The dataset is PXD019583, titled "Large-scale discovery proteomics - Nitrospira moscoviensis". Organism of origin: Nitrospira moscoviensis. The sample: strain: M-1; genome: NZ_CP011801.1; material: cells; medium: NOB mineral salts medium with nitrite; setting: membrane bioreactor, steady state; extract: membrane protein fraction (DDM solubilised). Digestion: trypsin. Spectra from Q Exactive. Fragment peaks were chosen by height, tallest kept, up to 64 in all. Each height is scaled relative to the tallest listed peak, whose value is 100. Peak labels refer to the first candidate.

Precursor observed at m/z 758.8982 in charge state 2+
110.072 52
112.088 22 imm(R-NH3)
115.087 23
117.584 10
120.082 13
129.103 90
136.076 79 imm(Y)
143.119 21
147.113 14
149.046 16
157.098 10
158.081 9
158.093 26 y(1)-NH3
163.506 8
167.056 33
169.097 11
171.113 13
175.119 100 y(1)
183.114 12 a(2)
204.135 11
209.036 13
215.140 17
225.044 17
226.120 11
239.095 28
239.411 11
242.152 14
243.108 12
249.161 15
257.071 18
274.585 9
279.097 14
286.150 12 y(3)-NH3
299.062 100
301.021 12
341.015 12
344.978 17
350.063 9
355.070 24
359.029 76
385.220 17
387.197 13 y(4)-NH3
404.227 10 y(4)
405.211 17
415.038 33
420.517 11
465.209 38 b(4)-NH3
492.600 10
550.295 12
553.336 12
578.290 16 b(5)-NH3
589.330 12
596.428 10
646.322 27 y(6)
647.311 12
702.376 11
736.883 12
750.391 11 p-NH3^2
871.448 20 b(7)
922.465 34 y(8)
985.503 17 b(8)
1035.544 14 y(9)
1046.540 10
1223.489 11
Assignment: (pyro)-QVRDIYINQTGAR - secure, 99%
Precursor error: +1.6 ppm
Share of listed intensity explained: 32%
Bond coverage: 6 of 12
Source protein: Hemoglobin-like protein HbN (Modular protein) (Modular protein) (NITMOv2_4131, A0A0K2GHS1)
Protein positions: 184-196
Measured neutral mass: 1515.782 Da
Order taken from the database: Q1-D4, Y6-I7, T10-A12